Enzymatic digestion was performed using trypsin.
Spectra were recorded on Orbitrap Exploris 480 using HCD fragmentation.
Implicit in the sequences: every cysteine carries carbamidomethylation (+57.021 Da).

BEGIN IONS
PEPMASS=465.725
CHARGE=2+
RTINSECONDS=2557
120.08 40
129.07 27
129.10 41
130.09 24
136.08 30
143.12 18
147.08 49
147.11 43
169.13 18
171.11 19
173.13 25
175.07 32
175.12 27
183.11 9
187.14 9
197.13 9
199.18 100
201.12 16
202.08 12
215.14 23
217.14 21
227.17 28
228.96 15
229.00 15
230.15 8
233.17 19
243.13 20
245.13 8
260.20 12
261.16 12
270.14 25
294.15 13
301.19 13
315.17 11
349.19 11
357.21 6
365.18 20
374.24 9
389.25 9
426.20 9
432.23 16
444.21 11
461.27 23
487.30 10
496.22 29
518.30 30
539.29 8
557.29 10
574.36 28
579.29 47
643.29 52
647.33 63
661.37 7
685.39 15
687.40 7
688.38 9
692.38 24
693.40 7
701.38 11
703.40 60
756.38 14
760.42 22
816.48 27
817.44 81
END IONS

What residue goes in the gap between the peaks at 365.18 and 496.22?
Gap: 131.04 | Match: methionine (M) | Residue mass: 131.04

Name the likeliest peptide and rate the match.
SSLFMAM[Oxidation]K
How sure: very likely
Not ruled out: none

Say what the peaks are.
120.08 imm(F); 129.10 y1-18; 130.09 y1-17; 147.08 a2; 147.11 y1; 175.07 b2; 230.15 y2-64; 270.14 b3-18; 294.15 y2; 301.19 y3-64; 365.18 y3; 432.23 y4-64; 496.22 y4; 579.29 y5-64; 643.29 y5; 692.38 y6-64; 756.38 y6
Likely co-fragmented peptide: LLELSNIK, charge 2, m/z 465.29; its peaks: 227.17 b2; 260.20 y2; 374.24 y3; 461.27 y4; 574.36 y5; 703.40 y6; 816.48 y7